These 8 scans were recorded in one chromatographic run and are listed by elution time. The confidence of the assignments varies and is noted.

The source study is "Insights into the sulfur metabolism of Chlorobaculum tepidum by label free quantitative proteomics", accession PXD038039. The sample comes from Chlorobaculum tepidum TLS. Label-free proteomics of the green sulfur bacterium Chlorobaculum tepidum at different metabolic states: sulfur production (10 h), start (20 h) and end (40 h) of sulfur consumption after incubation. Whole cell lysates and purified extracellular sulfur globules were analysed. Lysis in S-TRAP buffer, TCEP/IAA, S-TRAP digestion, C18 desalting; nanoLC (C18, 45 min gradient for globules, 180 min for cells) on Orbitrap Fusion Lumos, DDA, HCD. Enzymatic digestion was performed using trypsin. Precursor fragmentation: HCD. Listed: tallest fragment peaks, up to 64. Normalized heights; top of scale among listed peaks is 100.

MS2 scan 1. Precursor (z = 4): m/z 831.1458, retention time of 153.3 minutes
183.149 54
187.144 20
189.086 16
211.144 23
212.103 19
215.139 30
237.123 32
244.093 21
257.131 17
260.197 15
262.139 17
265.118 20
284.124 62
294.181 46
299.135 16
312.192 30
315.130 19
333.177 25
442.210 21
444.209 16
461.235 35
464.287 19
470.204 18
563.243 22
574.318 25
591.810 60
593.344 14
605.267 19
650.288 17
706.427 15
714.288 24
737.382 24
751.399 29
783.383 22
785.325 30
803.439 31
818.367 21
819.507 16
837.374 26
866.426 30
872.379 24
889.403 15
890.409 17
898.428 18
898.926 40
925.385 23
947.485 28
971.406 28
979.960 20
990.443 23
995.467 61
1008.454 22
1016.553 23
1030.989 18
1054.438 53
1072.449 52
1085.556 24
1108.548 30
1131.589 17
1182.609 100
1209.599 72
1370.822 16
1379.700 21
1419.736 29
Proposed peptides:
  TSPNSLYNEALATYTEADTFDHKSAEGFIK isolated at M+1 - 0.85
Peak annotations: y2 260.197 | y4 464.287 | y7 751.399 | y9 1016.553 | y10 1131.589 | y12 1379.700 | y14++ 783.383 | y16++ 898.428 | y17++ 979.960 | b2 189.086 | y16++ isotope 898.926

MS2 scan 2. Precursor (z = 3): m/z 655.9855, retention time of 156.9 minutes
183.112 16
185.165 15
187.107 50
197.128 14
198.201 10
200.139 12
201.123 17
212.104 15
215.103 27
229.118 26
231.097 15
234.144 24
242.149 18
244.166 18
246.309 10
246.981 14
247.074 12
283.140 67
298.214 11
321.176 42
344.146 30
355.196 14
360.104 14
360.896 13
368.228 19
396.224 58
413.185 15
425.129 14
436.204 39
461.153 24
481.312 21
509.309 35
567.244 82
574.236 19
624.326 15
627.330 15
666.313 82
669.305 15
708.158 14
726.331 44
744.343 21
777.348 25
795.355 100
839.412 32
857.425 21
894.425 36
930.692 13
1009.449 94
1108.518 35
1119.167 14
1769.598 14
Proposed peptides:
  GLTEDDLLVDVEVMDSSK isolated at M+1 - 0.99
Peak annotations: y2 234.144 | y3 321.176 | y4 436.204 | y5 567.244 | y6 666.313 | y7 795.355 | y8 894.425 | y9 1009.449 | y10 1108.518 | b7 744.343 | b8 857.425 | y7-H2O 777.348 | b7-H2O 726.331 | b8-H2O 839.412 | a3 244.166 | internal VD-CO 187.107 | internal DL-CO 201.123 | internal VD 215.103 | internal DL 229.118 | internal TE 231.097 | internal MD 247.074 | internal DDL 344.146 | internal EDD 360.104 | internal TEDD 461.153

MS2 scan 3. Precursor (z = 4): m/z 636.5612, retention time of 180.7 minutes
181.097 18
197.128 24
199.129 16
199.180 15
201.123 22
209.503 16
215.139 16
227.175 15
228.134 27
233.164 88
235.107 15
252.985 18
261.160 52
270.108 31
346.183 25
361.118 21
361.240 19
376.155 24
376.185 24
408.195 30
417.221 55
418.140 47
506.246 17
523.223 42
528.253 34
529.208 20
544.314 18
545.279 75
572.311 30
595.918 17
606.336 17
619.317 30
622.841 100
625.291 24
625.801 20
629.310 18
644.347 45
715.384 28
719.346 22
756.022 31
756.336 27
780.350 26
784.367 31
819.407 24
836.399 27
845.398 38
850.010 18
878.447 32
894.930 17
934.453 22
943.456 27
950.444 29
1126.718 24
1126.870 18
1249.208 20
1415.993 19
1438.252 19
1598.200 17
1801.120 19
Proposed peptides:
  FLQPGDPVLFIEDGVYAVQAGNR with a calcium ion in place of two protons (+37.947 Da); the site is not settled - 0.40
Peak annotations: y3 346.183 | y4 417.221 | y5 545.279 | y6 644.347 | y7 715.384 | y8 878.447 | y15++ 845.398 | y16++ 894.930 | y17++ 943.456 | b2 261.160 | y5-NH3 528.253 | y14-NH3++ 780.350 | y15-H2O++ 836.399 | y17-H2O++ 934.453 | a2 233.164 | internal PGD 270.108

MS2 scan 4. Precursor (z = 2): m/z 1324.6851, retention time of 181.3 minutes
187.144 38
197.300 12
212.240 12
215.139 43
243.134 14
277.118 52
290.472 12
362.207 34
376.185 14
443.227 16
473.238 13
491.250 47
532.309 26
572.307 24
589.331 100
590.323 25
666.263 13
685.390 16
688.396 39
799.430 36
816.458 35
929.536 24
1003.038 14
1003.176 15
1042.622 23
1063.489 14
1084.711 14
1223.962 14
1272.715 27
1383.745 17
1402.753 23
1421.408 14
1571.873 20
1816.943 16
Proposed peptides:
  TIFEVLEDEGIETELIQVGGTNIK isolated at M+1 - 0.99
Peak annotations: y5 532.309 | y6 589.331 | y7 688.396 | y8 816.458 | y9 929.536 | y10 1042.622 | y12 1272.715 | y15 1571.873 | b2 215.139 | b3 362.207 | b4 491.250 | b5 590.323 | y8-NH3 799.430 | y13-H2O 1383.745 | b4-H2O 473.238 | b5-H2O 572.307 | b6-H2O 685.390 | a2 187.144 | internal LE 243.134 | internal FE 277.118 | internal FEV 376.185

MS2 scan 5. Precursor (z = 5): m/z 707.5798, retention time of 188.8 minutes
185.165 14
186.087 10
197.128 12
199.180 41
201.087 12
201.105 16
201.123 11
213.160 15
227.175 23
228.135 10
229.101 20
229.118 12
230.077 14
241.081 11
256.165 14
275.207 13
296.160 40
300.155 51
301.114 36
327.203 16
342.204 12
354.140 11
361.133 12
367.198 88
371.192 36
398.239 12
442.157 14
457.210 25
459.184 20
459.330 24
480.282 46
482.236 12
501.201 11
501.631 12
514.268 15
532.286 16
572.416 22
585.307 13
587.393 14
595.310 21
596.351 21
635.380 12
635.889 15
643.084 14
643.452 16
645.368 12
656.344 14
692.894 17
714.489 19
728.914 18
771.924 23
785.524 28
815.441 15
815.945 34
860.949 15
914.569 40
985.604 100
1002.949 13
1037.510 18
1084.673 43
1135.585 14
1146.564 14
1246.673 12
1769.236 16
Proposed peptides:
  ILGTM[Oxidation]LGGYNVKPMIDALSSADNAVAEAAALALKK isolated at M+1 - 0.85
  ILGTM[Oxidation]LGGYN[Deamidated]VKPMIDALSSADNAVAEAAALALKK - 0.10
The 1 Da shift has two readings: isotope or deamidation.
Peak annotations, taking the likeliest candidate: y2 275.207 | y4 459.330 | y5 572.416 | y6 643.452 | y7 714.489 | y8 785.524 | y9 914.569 | y10 985.604 | y11 1084.673 | y13++ 635.380 | y14++ 692.894 | y16++ 771.924 | y17++ 815.441 | b2 227.175 | b5 532.286 | b6 645.368 | b11 1135.585 | b5-H2O 514.268 | a2 199.180 | internal LGG 228.135 | internal AAL 256.165 | internal IDA 300.155 | internal ADN 301.114 | internal AAAL 327.203 | internal SSAD 361.133 | internal AVAE 371.192 | internal PMID 457.210 | y17++ isotope 815.945

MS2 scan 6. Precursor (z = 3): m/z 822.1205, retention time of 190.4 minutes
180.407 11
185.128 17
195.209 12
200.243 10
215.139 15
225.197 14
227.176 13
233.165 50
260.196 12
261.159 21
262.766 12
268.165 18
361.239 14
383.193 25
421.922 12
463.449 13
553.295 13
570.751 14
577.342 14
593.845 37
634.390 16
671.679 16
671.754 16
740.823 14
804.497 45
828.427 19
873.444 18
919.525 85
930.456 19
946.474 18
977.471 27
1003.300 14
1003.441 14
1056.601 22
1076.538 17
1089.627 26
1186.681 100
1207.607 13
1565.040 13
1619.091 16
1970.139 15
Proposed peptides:
  LFFSGEINSVIAPGLN[Deamidated]GLFQVLK - 0.90
Peak annotations: y2 260.196 | y5 634.390 | y7 804.497 | y8 919.525 | y10 1089.627 | y11 1186.681 | y11++ 593.845 | b2 261.159 | b9-H2O 977.471 | b10-H2O 1076.538 | a2 233.165 | internal IA 185.128 | internal PGL 268.165 | internal PGLN[Deamidated] 383.193 | internal PGLN[Deamidated]GL 553.295

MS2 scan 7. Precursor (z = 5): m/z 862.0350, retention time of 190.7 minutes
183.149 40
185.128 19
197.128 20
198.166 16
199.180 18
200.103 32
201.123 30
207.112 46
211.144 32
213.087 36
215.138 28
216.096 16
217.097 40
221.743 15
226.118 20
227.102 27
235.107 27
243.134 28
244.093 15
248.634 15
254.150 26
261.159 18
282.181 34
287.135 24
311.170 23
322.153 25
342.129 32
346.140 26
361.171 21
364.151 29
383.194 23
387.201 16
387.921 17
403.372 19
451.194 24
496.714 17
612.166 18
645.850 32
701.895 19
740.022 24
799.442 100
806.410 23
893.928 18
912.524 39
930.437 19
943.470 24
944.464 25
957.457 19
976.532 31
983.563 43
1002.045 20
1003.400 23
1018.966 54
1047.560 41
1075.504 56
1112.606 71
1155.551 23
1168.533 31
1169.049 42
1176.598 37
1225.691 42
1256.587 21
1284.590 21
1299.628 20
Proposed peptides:
  FSEIFEPDHTILEHPDEIWPIAQSALIEAIGNLKEM[Oxidation]R isolated at M+1 - 0.80
  FSEIFEPDHTILEHPDEIWPIAQ[Deamidated]SALIEAIGNLKEM[Oxidation]R - 0.10
The 1 Da shift has two readings: isotope or deamidation.
Peak annotations, taking the likeliest candidate: y2 322.153 | y3 451.194 | y6 806.410 | y8 976.532 | y9 1047.560 | y10 1176.598 | y12++ 701.895 | b2 235.107 | b3 364.151 | b17++ 1018.966 | b18++ 1075.504 | b19++ 1168.533 | y7-CH4SO 799.442 | y8-CH4SO 912.524 | y9-CH4SO 983.563 | y10-CH4SO 1112.606 | y11-CH4SO 1225.691 | b2-H2O 217.097 | b3-H2O 346.140 | a2 207.112 | internal PIA 282.181 | internal AQS 287.135 | internal EPD 342.129

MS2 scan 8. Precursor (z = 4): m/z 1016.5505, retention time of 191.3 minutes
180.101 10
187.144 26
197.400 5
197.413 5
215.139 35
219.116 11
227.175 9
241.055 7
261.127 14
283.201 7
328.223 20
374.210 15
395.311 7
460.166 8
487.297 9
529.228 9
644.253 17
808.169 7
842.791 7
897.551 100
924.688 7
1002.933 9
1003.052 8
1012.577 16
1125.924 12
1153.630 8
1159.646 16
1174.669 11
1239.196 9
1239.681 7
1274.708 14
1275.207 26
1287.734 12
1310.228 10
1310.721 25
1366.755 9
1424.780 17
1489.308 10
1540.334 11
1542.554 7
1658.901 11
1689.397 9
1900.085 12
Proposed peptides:
  TLLIM[Oxidation]VPSNTEDIAAEYATLLKELEKFDPSLLSKPR isolated at M+1 - 0.85
Peak annotations: y4 487.297 | y8 897.551 | y9 1012.577 | y10 1159.646 | y11 1287.734 | y14 1658.901 | y16 1900.085 | y20++ 1174.669 | y21++ 1239.196 | y22++ 1274.708 | y23++ 1310.228 | y24++ 1366.755 | y30+++ 1125.924 | b2 215.139 | b3 328.223 | a2 187.144 | internal LL 227.175 | internal IM[Oxidation] 261.127 | internal LIM[Oxidation] 374.210 | internal NTED 460.166 | internal PSNTE 529.228 | internal PSNTED 644.253 | y22++ isotope 1275.207 | y23++ isotope 1310.721